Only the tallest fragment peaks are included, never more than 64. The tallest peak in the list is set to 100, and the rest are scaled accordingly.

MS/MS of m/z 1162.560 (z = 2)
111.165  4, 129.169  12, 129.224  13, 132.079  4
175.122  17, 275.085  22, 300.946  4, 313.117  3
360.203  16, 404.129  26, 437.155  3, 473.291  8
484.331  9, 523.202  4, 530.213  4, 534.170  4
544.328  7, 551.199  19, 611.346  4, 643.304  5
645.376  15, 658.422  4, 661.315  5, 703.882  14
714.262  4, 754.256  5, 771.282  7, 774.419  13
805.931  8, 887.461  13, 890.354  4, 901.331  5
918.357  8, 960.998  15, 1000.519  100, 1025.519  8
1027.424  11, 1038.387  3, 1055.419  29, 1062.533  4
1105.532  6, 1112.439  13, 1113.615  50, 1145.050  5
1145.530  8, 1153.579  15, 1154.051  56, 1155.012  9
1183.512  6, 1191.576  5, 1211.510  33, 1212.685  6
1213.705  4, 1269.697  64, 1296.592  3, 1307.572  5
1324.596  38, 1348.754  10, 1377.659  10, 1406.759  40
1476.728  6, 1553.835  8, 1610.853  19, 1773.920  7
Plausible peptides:
#1 NC[Carbamidomethyl]EFYGFHGVLPEETALGQR 0.99
Modifications: carbamidomethylation on C2
Molecular formula: C103H150N28O32S
Intensity explained: 83%
Cleavages seen: 17 of 19
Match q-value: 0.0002
Protein match: 7,8-dihydroneopterin aldolase (folB, A0A1D2LGS3)
Location: 8-27
Order not shown by the fragments: P12-E13, G18-Q19
Marked peaks:
y1: 175.122
b2: 275.085
y3: 360.203
b3: 404.129
int C[Carbamidomethyl]EF: 437.155
y4: 473.291
a4: 523.202
b4-NH3: 534.170
y5: 544.328
b4: 551.199
y6: 645.376
y13++: 703.882
b5: 714.262
b6-NH3: 754.256
b6: 771.282
y7: 774.419
y15++: 805.931
y16++: 887.461
b7-NH3: 901.331
b7: 918.357
y17++: 960.998
y9: 1000.519
y18++: 1025.519
a8: 1027.424
b8-NH3: 1038.387
b8: 1055.419
y19++: 1105.532
b9: 1112.439
y10: 1113.615
prec-NH3++: 1154.051
a10: 1183.512
b10: 1211.510
y11: 1212.685
y12: 1269.697
b11-NH3: 1307.572
b11: 1324.596
y13: 1406.759
y14: 1553.835
y15: 1610.853
y16: 1773.920

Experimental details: Recorded for this sample: material: bacterial cells; medium: meat simulation medium; time: exponential growth phase. Protease used: trypsin. Instrument: Q Exactive HF-X; fragmentation: HCD.